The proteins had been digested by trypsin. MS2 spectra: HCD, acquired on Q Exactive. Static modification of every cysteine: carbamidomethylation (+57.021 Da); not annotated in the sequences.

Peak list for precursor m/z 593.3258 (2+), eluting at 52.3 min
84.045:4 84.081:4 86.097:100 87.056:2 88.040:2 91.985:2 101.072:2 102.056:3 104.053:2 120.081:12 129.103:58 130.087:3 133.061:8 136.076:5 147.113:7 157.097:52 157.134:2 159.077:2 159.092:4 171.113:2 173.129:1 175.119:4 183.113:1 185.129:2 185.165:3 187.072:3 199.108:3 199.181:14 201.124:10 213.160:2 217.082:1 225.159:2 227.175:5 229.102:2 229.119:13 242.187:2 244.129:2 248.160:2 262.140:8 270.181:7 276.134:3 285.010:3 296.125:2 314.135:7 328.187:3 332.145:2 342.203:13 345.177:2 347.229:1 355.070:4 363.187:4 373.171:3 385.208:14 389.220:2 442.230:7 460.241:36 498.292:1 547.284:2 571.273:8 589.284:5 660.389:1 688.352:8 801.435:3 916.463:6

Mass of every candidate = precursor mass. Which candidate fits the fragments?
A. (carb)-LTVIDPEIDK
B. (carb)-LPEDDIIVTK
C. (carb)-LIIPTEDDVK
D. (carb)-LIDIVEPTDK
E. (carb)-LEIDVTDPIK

(D)
Matched b and y ions: 3 for A, 4 for B, 4 for C, 12 for D and 2 for E.

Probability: 0.90
Fragment assignments:
84.045 → imm(E-H2O)
84.081 → imm(K-NH3)
86.097 → imm(L/I)
88.040 → imm(D)
102.056 → imm(E)
129.103 → a_1
130.087 → y_1-NH3
147.113 → y_1
157.097 → b_1
171.113 → internal PT-CO
185.165 → internal IV-CO
199.108 → internal PT
201.124 → internal ID-CO
213.160 → internal IV
217.082 → internal TD
229.119 → internal ID
242.187 → a_2
244.129 → y_2-H2O
262.140 → y_2
270.181 → b_2
296.125 → internal PTD-H2O
314.135 → internal PTD
328.187 → internal DIV
342.203 → internal IDI
345.177 → y_3-H2O
363.187 → y_3
385.208 → b_3
442.230 → y_4-H2O
460.241 → y_4
498.292 → b_4
571.273 → y_5-H2O
589.284 → y_5
688.352 → y_6
801.435 → y_7
916.463 → y_8